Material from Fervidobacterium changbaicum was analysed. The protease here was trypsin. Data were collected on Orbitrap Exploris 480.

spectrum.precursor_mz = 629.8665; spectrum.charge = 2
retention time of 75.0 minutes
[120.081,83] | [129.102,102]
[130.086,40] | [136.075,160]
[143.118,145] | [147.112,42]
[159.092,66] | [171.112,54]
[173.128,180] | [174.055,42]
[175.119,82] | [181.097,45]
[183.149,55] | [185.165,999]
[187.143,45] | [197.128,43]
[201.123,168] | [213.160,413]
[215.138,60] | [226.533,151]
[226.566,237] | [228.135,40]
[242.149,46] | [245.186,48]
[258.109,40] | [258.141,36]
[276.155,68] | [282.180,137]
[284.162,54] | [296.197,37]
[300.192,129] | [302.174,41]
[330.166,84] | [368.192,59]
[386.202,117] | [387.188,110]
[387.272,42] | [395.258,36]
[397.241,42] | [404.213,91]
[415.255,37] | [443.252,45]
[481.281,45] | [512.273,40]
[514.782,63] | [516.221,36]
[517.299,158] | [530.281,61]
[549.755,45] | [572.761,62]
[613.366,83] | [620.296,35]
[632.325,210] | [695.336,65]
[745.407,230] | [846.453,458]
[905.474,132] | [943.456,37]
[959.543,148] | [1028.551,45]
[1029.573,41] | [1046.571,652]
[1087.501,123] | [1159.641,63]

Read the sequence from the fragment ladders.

The neutral mass calculated from the precursor m/z 629.8665 and charge 2+ is 1257.718 Da.

y ions in order from the C-terminus, measured from water plus a proton (19.018):
y1 147.112: +128.094 = K
y2 276.155: +129.043 = E
y3 404.213: +128.058 = Q
y4 517.299: +113.086 = L/I
y5 632.325: +115.026 = D
y6 745.407: +113.082 = L/I
y7 846.453: +101.046 = T
y8 959.543: +113.090 = L/I
y9 1046.571: +87.028 = S
y10 1159.641: +113.070 = L/I
From the final y ion to the full peptide (MH+): 99.08 = V

The b ladder begins at 1.007 (a proton) and is read from the N-terminus:
b2 213.160: +212.153 = a gap, perhaps L/I + V
b3 300.192: +87.032 = S

This spectrum was matched to VLSLTLDIQEK, which has a computed mass of 1257.718 Da. These steps cannot tell L from I.

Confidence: confident
Peak labels:
y1-H2O: 129.10
y1-NH3: 130.09
y1: 147.11
internal LS-CO: 173.13
a2: 185.17
internal LT-CO: 187.14
internal LT-H2O: 197.13
internal LS: 201.12
b2: 213.16
internal LT: 215.14
internal IQ: 242.15
internal QE: 258.11
y2-H2O: 258.14
y2: 276.16
b3-H2O: 282.18
b3: 300.19
internal TLD: 330.17
y3-H2O: 386.20
y3-NH3: 387.19
y3: 404.21
internal LSLT: 415.26
internal LTLD: 443.25
y9-H2O(2+): 514.78
y4: 517.30
y5: 632.33
y6: 745.41
y7: 846.45
y8: 959.54
y9-H2O: 1028.55
y9: 1046.57
y10: 1159.64